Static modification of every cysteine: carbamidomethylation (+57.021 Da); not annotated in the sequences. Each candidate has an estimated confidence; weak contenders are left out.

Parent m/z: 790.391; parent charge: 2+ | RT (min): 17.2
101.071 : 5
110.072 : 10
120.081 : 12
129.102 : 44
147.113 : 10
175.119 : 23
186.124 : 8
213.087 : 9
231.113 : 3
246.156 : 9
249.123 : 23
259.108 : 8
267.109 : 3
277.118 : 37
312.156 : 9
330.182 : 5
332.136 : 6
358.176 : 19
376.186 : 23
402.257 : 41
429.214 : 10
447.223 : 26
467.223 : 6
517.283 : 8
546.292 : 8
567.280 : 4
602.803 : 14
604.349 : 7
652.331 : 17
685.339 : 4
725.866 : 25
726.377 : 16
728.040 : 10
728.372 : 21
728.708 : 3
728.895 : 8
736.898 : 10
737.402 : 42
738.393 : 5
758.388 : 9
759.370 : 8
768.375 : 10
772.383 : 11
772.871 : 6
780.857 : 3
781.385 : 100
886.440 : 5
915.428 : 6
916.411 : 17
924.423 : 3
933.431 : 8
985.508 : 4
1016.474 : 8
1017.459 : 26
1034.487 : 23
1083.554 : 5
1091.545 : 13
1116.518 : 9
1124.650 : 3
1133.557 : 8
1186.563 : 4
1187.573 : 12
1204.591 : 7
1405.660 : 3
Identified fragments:
  175.119 y1
  246.156 y2
  402.257 y3
  517.283 y4
  933.431 y8
  467.223 y8(2+)
  1034.487 y9
  1133.557 y10
  567.280 y10(2+)
  1204.591 y11
  602.803 y11(2+)
  652.331 y12(2+)
  725.866 y13(2+)
  277.118 b2
  376.186 b3
  447.223 b4
  546.292 b5
  1405.660 b13
  915.428 y8-18
  916.411 y8-17
  1016.474 y9-18
  1017.459 y9-17
  1116.518 y10-17
  1187.573 y11-17
  259.108 b2-18
  358.176 b3-18
  429.214 b4-18
  249.123 a2
  781.385 precursor-18(2+)
  120.081 immonium F
Peptide: EFVAVTGTEEDRAR - 0.99
Elemental formula: C66H106N20O25
Matched intensity: 62%
Organism: Mus musculus
Neutral mass: 1578.767 Da
Order taken from the database: G7-E10

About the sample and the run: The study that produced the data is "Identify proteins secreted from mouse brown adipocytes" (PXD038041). Organism: Mus musculus. Conditions of this sample: strain: immortalized brown preadipocytes; material: conditioned medium of differentiated brown adipocytes; medium: serum-free medium, 24 h; extract: 3-kDa concentrated secreted proteins, in-gel tryptic digest. Proteolytic enzyme: trypsin. Acquired on Q Exactive.